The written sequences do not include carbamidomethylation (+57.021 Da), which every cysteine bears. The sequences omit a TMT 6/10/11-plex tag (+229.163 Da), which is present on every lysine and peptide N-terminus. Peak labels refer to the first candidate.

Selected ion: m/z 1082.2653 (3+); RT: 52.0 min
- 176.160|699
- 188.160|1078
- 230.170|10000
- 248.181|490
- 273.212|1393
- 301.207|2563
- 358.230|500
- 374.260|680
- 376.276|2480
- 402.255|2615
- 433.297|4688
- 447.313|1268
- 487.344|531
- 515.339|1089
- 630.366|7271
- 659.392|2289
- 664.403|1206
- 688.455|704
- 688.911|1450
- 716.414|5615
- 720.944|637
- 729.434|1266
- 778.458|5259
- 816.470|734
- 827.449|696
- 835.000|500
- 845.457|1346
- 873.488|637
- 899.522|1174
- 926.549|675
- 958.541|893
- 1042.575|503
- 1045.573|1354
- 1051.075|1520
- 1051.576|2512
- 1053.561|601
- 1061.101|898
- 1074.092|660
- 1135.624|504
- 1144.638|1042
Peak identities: whole tag = 230.170, a1 = 273.212, b1 = 301.207, a2 = 374.260, y1 = 376.276, b2 = 402.255, y2 = 433.297, a3 = 487.344, b3 = 515.339, b4 = 630.366, y4 = 659.392, b9²⁺ = 664.403, y5 = 716.414, b10²⁺ = 720.944, b5 = 729.434, b11²⁺ = 778.458, b6 = 816.470, y6-H2O = 827.449, b12²⁺ = 835.000, y6 = 845.457, b7 = 873.488, b13²⁺ = 899.522, y7 = 958.541, y8 = 1045.573, b16²⁺ = 1051.075, b16²⁺ iso1 = 1051.576, y9 = 1144.638
Call: ATIDVSGPKLDIETSDVSLEGPEGK
ID confidence: very strong
Modifications: only the fixed ones
Formula: C133[13C]12H241N30[15N]3O49
Theoretical neutral mass: 3243.7695 Da
Precursor mass error: +1.4 ppm
Backbone bonds with an ion: 20 of 24
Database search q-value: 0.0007
From protein: AHNAK nucleoprotein (Ahnak, E9Q616)
Position in protein: 1152-1176
Species: Mus musculus
Order taken from the database: P8-K9, T14-D16, P22-E23

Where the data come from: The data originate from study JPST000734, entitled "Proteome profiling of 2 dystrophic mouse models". Taxonomy: Mus musculus. Conditions of this sample: strain: C57BL/6 background; material: tibialis anterior muscle; health: mixed: healthy and Duchenne muscular dystrophy models; time: 80 weeks of age; multiplexed genotypes: wild type, mdx, mdx52 (3 mice each); fraction: IEF fraction 19. Proteins were digested with trypsin. The peptide ions were fragmented by HCD; the mass spectrometer was Q Exactive.